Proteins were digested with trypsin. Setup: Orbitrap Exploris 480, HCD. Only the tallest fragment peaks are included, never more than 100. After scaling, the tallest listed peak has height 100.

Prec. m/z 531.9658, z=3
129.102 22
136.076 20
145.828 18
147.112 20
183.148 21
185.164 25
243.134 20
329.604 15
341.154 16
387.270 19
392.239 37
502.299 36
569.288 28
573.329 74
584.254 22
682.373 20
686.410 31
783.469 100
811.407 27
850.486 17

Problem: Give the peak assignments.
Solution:
| m/z | ion |
|---|---|
| 243.134 | y4-NH3++ |
| 387.270 | y3+ |
| 392.239 | y7++ |
| 502.299 | y4+ |
| 569.288 | b5+ |
| 573.329 | y5+ |
| 584.254 | PDEIE internal |
| 682.373 | b6+ |
| 686.410 | y6+ |
| 783.469 | y7+ |
| 811.407 | b7+ |

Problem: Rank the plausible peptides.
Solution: {"KVPDEIEPLADVLR": "firm"}